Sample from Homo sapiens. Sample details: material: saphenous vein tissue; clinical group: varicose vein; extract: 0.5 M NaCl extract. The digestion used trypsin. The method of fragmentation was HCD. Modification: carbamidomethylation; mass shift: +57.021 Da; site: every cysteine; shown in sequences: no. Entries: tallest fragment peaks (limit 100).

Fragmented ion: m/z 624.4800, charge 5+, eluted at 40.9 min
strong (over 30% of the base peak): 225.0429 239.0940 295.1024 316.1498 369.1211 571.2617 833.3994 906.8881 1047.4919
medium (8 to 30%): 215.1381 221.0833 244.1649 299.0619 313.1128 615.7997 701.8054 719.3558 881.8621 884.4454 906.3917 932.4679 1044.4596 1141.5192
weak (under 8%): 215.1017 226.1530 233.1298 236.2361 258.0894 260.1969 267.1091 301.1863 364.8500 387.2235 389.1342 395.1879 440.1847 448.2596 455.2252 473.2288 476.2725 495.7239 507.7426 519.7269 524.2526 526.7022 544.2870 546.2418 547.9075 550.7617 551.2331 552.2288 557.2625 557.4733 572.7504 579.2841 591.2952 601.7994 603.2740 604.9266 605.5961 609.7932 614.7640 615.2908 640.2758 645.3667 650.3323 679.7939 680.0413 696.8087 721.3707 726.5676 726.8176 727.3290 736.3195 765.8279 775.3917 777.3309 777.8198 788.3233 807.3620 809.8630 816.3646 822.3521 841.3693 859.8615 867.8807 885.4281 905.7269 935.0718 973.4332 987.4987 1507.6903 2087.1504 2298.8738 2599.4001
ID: TLTSGGHAEHEGKPYCNHPCYAAMFGPK at M+1 (prob. 90%)
Modifications: only the fixed ones | Molecular formula: C135H197N39O41S3 | Calculated monoisotopic mass: 3116.3691 Da | Backbone bonds with an ion: 12 of 27 | From protein: Cysteine-rich protein 1 (CRIP1, P50238) | Location: 37-64 | Species: Homo sapiens | Measured neutral mass: 3117.364 Da (M+1 peak) | Order not fixed by the main ion series: T1-L2, T3-S4, G5-K13, P14-C16, N17-H18, A23-M24, P27-K28
Assigned peaks: b2 (215.1381), y2-H2O (226.1530), y2 (244.1649), y3 (301.1863), y4 (448.2596), y10 2+ (571.2617), y15 3+ (604.9266), y6 (650.3323), y12 2+ (696.8087), y7 (721.3707), y8 (884.4454), y24 3+ (905.7269), y15 2+ (906.8881), b10-H2O (973.4332), y9 (1044.4596), y10 (1141.5192)